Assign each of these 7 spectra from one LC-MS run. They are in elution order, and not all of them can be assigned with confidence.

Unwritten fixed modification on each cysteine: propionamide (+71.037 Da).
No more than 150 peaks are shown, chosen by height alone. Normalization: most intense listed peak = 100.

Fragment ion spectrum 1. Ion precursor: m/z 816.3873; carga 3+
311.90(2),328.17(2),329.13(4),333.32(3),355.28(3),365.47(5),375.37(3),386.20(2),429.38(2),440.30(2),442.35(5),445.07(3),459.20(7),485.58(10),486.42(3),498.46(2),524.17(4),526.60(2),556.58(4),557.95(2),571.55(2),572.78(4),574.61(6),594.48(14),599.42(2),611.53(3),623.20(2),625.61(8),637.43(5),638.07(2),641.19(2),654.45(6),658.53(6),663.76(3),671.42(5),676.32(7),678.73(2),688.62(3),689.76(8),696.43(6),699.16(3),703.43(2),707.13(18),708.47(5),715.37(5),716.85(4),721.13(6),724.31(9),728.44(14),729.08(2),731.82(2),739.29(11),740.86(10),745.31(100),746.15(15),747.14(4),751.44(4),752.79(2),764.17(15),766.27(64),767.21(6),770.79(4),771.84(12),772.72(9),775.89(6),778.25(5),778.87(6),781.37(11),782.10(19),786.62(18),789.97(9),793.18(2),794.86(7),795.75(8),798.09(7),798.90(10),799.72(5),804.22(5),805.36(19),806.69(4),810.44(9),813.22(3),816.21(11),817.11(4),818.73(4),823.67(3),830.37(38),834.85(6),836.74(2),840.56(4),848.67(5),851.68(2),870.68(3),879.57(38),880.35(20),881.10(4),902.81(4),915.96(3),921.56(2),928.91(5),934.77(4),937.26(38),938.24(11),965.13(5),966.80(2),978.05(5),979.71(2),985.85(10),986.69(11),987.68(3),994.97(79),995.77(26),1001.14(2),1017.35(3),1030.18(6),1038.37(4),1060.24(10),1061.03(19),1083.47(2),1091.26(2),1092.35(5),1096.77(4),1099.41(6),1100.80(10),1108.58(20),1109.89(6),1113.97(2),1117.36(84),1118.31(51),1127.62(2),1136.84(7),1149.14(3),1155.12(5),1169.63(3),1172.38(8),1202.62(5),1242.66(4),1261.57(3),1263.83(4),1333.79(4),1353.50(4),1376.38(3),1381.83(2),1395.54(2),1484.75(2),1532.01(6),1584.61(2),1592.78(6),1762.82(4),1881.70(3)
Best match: NVNMDDVKTN[+0.9840]ESEIEGRPTAAR
Est. probability: 0.60
Alternatives: n/a
Ion assignments: 328.17 is b3; 459.20 is b4; 625.61 is y17^3; 658.53 is y12^2; 671.42 is y6; 728.44 is y7; 739.29 is b13^2; 745.31 is y20^3; 766.27 is y14^2; 810.44 is parent-H2O^3; 830.37 is y15^2; 937.26 is y17^2; 994.97 is y18^2; 1017.35 is b9; 1108.58 is y20-H2O^2; 1117.36 is y20^2; 1261.57 is b11

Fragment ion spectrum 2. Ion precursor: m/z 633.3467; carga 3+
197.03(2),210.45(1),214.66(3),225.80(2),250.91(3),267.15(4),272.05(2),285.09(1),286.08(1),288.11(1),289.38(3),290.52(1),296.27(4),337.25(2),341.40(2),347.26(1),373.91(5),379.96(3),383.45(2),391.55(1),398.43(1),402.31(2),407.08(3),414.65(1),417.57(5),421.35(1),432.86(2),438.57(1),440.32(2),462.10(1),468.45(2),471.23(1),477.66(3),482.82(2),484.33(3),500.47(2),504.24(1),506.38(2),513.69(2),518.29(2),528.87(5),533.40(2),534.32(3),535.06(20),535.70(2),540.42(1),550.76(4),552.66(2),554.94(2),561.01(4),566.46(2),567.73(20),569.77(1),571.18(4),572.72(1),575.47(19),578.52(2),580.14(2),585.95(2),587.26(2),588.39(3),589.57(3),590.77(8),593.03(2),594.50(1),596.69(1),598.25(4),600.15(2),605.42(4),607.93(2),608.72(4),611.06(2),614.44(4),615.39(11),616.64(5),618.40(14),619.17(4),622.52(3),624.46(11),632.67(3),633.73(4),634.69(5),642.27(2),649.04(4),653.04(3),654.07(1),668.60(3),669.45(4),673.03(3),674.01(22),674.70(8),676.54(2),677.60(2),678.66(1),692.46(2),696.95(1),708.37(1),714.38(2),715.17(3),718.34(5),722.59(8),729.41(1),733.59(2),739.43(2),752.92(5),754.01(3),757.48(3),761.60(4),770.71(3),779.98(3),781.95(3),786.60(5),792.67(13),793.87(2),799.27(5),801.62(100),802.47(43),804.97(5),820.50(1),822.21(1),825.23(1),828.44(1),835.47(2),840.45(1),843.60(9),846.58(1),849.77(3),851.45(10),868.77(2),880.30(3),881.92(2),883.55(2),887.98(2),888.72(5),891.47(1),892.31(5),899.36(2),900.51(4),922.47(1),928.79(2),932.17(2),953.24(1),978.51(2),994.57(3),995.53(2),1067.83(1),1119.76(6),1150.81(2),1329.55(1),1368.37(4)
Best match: VPVPGTPLGVHPQISENR picked at isotope +1
Est. probability: 0.99
Alternatives: n/a
Calculated mass: 1896.0217 Da
Ion assignments: 197.03 is b2; 296.27 is b3; 535.06 is y15^3; 567.73 is y16^3 or b12-H2O^2; 618.40 is y5; 674.01 is y12^2; 752.92 is y14^2; 761.60 is b8; 792.67 is y15-H2O^2; 801.62 is y15^2; 843.60 is y7; 851.45 is y16^2

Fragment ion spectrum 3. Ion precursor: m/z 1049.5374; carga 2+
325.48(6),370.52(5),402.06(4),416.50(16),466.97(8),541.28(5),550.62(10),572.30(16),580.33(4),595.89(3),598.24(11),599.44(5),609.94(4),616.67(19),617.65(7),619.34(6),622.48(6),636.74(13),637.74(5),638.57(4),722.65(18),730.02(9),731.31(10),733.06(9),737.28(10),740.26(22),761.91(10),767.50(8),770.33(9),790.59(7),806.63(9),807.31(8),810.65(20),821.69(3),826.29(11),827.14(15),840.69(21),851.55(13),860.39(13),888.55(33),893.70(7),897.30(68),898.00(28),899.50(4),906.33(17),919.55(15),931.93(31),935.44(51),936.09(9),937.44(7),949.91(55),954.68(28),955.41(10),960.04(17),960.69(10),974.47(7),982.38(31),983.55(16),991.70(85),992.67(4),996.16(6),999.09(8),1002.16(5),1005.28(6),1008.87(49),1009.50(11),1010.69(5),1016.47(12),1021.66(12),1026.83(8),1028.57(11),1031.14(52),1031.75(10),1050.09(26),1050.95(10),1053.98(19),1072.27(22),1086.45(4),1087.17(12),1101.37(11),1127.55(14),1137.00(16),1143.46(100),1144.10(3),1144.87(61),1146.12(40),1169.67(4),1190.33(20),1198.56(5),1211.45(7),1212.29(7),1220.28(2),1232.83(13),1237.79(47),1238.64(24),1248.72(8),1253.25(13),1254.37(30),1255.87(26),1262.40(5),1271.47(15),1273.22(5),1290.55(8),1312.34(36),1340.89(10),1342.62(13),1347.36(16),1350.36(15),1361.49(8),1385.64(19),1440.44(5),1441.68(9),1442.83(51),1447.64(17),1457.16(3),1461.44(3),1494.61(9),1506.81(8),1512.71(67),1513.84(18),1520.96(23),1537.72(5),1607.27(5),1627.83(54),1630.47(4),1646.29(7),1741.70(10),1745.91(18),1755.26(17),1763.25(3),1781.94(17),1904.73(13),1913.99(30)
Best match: DLKIDAGLQPADEDTVVAAR picked at isotope +1
Est. probability: 0.50
Alternatives: DLKIDAGLQ[+0.9840]PADEDTVVAAR (0.20)
Ion assignments for the first candidate: 416.50 is y4; 572.30 is y11^2; 731.31 is y7; 826.29 is b8; 860.39 is y8; 935.44 is y18^2; 937.44 is b9-NH3; 954.68 is b9; 991.70 is y19^2; 1028.57 is y10-H2O; 1143.46 is y11; 1237.79 is b12; 1238.64 is b12 isotope; 1271.47 is y12; 1441.68 is y14; 1512.71 is y15; 1513.84 is y15 isotope; 1627.83 is y16

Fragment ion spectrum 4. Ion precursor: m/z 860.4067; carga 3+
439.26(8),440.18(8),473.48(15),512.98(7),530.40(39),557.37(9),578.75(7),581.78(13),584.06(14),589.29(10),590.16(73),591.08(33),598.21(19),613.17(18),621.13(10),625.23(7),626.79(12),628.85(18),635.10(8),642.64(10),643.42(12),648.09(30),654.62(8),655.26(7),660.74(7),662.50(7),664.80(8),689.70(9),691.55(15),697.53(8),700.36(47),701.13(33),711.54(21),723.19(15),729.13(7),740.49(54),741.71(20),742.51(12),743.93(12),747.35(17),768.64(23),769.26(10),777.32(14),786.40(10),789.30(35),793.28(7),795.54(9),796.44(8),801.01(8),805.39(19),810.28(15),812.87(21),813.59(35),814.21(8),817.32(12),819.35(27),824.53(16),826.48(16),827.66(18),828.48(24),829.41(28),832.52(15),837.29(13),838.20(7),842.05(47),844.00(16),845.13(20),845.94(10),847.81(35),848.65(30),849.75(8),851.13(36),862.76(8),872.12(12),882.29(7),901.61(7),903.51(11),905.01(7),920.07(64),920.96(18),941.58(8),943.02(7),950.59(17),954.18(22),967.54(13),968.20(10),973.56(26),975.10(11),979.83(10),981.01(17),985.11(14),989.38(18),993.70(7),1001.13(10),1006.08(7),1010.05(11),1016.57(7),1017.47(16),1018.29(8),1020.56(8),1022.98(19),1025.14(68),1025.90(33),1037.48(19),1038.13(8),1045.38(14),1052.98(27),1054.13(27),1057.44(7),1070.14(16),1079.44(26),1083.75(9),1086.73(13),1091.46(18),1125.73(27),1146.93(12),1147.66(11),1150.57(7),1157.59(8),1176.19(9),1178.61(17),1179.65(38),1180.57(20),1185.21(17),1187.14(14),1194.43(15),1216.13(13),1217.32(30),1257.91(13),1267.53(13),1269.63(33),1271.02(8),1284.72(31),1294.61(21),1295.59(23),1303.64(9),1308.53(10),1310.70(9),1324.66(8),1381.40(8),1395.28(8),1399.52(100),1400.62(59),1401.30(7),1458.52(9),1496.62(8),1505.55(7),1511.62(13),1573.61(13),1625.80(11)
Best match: GLGTKYFCDEVDPQVDPLGPDNK picked at isotope +1
Est. probability: 0.99
Alternatives: n/a
Calculated mass: 2577.2057 Da
Ion assignments: 439.26 is b5-H2O; 473.48 is y4; 530.40 is y5; 590.16 is y11^2; 643.42 is y6; 648.09 is y12^2; 697.53 is y13^2; 700.36 is b12^2; 740.49 is y7; 812.87 is b14^2; 862.76 is b15^2; 920.07 is b16^2; 941.58 is b8; 1025.14 is b18^2; 1125.73 is y19^2; 1150.57 is b21-H2O^2; 1176.19 is y20^2; 1179.65 is y11; 1180.57 is y11 isotope; 1284.72 is b11; 1294.61 is y12; 1399.52 is b12; 1400.62 is b12 isotope; 1496.62 is b13

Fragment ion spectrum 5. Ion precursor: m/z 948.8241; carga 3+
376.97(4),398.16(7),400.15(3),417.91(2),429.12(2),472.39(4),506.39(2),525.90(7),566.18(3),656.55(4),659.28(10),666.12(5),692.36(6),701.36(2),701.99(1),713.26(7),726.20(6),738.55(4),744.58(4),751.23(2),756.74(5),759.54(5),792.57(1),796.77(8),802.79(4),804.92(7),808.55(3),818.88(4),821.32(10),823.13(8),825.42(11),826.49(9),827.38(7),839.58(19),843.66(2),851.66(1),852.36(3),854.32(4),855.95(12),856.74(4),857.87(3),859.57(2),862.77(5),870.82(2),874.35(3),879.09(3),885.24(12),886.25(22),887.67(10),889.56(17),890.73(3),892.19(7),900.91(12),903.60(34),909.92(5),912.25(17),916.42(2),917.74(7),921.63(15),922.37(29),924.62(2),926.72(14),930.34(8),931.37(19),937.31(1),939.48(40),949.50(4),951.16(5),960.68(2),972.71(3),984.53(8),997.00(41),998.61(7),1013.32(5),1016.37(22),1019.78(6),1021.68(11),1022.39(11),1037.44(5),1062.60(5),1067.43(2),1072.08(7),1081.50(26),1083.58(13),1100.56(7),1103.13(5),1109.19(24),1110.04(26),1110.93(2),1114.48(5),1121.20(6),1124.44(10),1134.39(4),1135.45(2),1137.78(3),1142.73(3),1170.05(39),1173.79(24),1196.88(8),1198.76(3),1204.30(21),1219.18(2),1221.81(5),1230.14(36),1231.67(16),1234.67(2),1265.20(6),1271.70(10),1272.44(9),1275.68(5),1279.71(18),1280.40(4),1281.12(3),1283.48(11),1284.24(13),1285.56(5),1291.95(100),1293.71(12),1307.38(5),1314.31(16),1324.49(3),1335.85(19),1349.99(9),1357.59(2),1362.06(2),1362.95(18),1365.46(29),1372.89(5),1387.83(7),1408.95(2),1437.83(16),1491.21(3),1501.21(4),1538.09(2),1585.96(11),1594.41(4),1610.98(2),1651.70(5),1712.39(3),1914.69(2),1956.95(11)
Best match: VWVNKGEILTGRENILAVSEEEDSR picked at isotope +1
Est. probability: 0.45
Alternatives: VWVNKGEILTGREN[+0.9840]ILAVSEEEDSR (0.15)
Ion assignments for the first candidate: 852.36 is y15^2; 912.25 is b16^2; 926.72 is b8; 997.00 is b18^2; 1016.37 is y18^2; 1021.68 is b9-H2O or y9; 1109.19 is y20^2; 1134.39 is y10; 1135.45 is y10 isotope; 1170.05 is b21^2; 1230.14 is y22^2; 1279.71 is y23^2; 1291.95 is b23^2; 1372.89 is y24^2

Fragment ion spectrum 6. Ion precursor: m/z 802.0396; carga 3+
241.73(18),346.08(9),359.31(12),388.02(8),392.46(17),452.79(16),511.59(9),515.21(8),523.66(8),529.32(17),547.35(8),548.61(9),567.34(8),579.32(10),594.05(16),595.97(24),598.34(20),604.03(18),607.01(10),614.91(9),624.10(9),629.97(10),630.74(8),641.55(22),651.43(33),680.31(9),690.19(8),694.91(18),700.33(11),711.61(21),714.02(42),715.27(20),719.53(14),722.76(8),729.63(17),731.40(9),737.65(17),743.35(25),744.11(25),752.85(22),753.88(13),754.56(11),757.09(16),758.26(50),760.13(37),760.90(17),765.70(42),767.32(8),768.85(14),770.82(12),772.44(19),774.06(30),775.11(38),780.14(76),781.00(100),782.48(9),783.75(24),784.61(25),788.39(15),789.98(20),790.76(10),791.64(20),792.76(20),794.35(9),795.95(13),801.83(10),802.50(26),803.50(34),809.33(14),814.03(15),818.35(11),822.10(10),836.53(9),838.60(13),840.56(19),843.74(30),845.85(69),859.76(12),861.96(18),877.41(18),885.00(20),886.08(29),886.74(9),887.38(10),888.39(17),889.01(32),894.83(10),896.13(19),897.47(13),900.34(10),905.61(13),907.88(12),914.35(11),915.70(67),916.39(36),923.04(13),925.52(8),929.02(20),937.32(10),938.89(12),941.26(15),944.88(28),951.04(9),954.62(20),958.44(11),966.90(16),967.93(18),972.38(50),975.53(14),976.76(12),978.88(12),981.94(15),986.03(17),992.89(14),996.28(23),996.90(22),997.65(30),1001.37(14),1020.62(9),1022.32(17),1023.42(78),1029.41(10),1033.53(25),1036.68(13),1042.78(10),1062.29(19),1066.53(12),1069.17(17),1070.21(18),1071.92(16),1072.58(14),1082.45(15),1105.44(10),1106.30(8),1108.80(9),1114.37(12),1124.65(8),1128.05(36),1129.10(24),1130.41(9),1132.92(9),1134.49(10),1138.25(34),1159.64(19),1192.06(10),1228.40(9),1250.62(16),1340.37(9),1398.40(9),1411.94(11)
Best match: DSGVCAIAGEAGTVEFVDADHIR picked at isotope +1
Est. probability: 0.30
Alternatives: n/a
Ion assignments: 651.43 is y11^2; 780.14 is y14^2; 781.00 is b16-H2O^2; 788.39 is b8; 789.98 is b16^2; 972.38 is y8; 1023.42 is y19^2; 1072.58 is y20^2

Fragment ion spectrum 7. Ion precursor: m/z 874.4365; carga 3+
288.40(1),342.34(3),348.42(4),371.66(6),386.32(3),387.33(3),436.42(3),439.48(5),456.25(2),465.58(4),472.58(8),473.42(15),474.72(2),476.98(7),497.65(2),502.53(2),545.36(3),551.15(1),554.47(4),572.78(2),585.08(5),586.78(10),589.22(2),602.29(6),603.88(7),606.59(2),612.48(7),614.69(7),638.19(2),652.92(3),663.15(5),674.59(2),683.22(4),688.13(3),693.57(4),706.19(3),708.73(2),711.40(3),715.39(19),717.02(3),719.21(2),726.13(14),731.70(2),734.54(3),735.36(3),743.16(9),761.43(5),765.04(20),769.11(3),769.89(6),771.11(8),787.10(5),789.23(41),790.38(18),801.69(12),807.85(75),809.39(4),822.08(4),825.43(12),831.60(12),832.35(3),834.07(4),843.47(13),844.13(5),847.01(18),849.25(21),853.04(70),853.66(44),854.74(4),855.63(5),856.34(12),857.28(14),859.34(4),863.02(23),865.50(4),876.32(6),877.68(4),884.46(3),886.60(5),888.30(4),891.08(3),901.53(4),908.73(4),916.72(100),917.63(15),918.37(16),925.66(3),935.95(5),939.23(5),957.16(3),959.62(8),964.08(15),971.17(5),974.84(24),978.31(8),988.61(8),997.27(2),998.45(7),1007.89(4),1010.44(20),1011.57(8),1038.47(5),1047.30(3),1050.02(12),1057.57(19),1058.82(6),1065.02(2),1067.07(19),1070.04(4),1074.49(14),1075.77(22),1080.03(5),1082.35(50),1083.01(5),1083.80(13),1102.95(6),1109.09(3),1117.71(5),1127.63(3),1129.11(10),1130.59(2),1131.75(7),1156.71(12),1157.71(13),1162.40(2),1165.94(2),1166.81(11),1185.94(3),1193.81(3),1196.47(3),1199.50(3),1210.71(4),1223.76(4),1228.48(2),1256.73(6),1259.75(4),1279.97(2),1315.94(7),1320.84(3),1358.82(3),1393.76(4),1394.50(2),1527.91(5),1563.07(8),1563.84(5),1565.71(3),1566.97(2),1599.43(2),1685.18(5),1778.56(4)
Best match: AEEKSEDM[+15.9949]AGSIEAVVDKLEGQLR picked at isotope +1
Est. probability: 0.99
Alternatives: n/a
Calculated mass: 2619.2698 Da
Ion assignments: 456.25 is y4-NH3; 473.42 is y4; 545.36 is b5; 602.29 is y5; 715.39 is y6; 735.36 is y13^2; 789.23 is b7; 790.38 is b7 isotope; 807.85 is y15^2; 825.43 is y7-H2O; 843.47 is y7; 916.72 is y17^2; 918.37 is b8-H2O; 1010.44 is b19^2; 1038.47 is y19^2; 1057.57 is y9; 1074.49 is b20^2; 1082.35 is y20^2; 1102.95 is b21^2; 1156.71 is y10

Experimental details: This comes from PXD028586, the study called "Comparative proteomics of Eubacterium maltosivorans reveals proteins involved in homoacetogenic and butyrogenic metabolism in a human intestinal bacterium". Species sampled: Eubacterium maltosivorans. Sample details: material: cells; time: late exponential phase. Protein digestion was performed with trypsin. Fragmentation: CID; instrument: LTQ Orbitrap. The fragment scans are low resolution (about ±0.5 m/z).